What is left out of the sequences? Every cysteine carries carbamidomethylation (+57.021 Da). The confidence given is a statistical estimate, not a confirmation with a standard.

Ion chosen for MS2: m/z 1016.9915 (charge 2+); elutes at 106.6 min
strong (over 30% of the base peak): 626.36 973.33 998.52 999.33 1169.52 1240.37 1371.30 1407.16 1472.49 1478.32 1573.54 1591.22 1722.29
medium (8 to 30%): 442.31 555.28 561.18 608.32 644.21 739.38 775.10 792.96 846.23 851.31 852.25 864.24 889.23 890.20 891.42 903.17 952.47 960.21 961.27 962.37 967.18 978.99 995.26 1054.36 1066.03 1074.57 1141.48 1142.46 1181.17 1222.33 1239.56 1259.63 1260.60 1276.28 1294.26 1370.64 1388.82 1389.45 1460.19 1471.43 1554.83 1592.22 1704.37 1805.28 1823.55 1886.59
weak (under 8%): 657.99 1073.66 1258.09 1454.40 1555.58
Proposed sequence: ADCTITMADSDLLALMTGK(+6.02) [near certain, 99%]
Modified residues: a heavy SILAC label on K19
Calculated mass: 2031.9622 Da
Mass error: +3.1 ppm
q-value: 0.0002
Measured neutral mass: 2031.968 Da
Interpreted peaks: 555.28: y5 | 561.18: b5 | 626.36: y6 | 644.21: b6-H2O | 739.38: y7 | 775.10: b7-H2O | 792.96: b7 | 846.23: b8-H2O | 864.24: b8 | 961.27: b9-H2O | 962.37: b9-H2O isotope | 967.18: y9 | 978.99: b9 | 1054.36: y10 | 1066.03: b10 | 1169.52: y11 | 1181.17: b11 | 1222.33: y12-H2O | 1240.37: y12 | 1276.28: b12-H2O | 1294.26: b12 | 1371.30: y13 | 1389.45: b13-H2O | 1407.16: b13 | 1454.40: y14-H2O | 1472.49: y14 | 1478.32: b14 | 1573.54: b15-H2O | 1722.29: b16 | 1823.55: b17

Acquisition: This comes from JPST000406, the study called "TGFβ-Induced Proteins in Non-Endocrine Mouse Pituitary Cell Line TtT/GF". The sample derives from Mus musculus. Digestion was done with trypsin. Source instrument: LTQ Orbitrap. Low-resolution MS/MS; allow 0.5 m/z on fragment masses.